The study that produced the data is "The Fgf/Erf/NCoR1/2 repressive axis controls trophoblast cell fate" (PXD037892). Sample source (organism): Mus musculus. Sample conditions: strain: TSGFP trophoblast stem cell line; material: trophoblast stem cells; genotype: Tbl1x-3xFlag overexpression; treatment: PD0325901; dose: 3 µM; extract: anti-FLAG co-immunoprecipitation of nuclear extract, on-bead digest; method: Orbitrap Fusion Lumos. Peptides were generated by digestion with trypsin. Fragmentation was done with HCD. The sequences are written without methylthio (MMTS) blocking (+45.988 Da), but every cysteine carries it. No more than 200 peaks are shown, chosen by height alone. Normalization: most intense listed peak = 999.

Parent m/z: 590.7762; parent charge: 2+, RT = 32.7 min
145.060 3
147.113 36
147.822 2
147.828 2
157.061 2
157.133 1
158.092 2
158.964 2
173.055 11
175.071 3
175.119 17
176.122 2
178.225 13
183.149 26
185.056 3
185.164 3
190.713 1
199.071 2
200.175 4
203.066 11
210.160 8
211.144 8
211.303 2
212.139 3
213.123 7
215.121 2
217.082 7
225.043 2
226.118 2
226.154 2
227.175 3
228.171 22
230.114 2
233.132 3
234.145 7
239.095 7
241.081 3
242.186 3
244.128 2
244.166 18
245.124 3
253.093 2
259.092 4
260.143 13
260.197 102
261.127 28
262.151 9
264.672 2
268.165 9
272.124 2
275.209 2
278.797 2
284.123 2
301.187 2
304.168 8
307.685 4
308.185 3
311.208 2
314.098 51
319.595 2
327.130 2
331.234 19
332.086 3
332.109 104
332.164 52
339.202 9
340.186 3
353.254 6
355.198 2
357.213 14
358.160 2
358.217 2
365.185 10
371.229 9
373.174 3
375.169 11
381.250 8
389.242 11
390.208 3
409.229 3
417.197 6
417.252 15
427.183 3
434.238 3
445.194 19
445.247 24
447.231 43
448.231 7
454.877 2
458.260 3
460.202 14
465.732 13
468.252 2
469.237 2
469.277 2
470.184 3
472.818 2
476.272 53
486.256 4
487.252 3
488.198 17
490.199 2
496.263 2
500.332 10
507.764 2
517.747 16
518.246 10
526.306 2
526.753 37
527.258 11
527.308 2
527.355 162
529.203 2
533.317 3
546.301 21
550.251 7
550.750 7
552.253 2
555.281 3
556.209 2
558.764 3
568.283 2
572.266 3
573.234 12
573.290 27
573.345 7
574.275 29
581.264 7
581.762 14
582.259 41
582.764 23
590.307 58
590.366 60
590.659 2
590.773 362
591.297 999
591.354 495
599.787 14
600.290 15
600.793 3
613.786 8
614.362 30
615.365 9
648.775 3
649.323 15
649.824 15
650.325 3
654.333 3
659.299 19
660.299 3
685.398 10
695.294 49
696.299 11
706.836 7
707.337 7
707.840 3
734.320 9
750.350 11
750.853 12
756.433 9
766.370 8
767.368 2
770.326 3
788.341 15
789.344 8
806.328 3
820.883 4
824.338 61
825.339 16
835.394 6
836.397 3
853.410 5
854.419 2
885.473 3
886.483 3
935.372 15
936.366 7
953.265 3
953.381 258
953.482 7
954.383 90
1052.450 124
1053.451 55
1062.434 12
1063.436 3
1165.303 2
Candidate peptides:
* KVEECVGQSR, 0.99
Elemental formula: C46H81N15O17S2; Theoretical neutral mass: 1179.5376 Da; Error: +0.2 ppm; Matched intensity: 30%; Cleavages seen: 9 of 9; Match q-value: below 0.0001; Protein's organism: Mus musculus
Labelled peaks:
175.119 y1+
262.151 y2+
390.208 y3+
447.231 y4+
546.301 y5+
695.294 y6+
824.338 y7+
953.381 y8+
1052.450 y9+
228.171 b2+
357.213 b3+
486.256 b4+
734.320 b6+
460.202 b8++
158.092 y1-NH3+
245.124 y2-NH3+
806.328 y7-H2O+
935.372 y8-H2O+
210.160 b2-H2O+
211.144 b2-NH3+
339.202 b3-H2O+
340.186 b3-NH3+
200.175 a2+
458.260 a4+
582.259 p-NH3++
590.773 p++
358.160 int. VEE
176.122 y1+ isotope
358.217 b3+ isotope
448.231 y4+ isotope
582.764 p-NH3++ isotope
696.299 y6+ isotope
825.339 y7+ isotope
954.383 y8+ isotope
1053.451 y9+ isotope
Probably co-isolated: IVDHTEASEEGDNEPK, charge 3, m/z 590.60; its peaks: y1+ 147.113, y2+ 244.166, y4+ 487.252, y6+ 659.299, b7+ 766.370, y7+ 788.341, b8+ 853.410